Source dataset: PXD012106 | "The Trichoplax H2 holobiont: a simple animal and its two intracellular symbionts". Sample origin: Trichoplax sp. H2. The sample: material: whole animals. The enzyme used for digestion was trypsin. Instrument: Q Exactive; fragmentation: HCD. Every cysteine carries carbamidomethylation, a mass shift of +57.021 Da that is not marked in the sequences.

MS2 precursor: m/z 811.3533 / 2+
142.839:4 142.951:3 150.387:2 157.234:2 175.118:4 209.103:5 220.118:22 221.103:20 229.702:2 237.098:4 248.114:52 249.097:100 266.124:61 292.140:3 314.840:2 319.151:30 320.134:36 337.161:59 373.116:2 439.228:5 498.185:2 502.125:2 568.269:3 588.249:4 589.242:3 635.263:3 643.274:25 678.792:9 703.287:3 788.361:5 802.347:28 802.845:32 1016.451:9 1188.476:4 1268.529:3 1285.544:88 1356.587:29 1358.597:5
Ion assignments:
175.118	y1 +R
439.228	y3 +YT
568.269	y4 +E
788.361	y6 +GY
1016.451	y8 +NN
1188.476	y10 +GD
1285.544	y11 +P
643.274	y11^2
1356.587	y12 +A
678.792	y12^2
266.124	b2 +QH
337.161	b3 +A
1268.529	y11-17
248.114	b2-18
249.097	b2-17
319.151	b3-18
320.134	b3-17
588.249	b6-18
589.242	b6-17
703.287	b7-17
802.347	prec-18^2
802.845	prec-17^2
209.103	int. HA
Ranking:
1. QHAPGDNNGYEYTR, probability 0.99
Calculated monoisotopic mass: 1620.6917 Da
Precursor error: +0.2 ppm
Matched intensity: 88%
Bonds covered: 8 of 13
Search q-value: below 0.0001
Observed mass: 1620.692 Da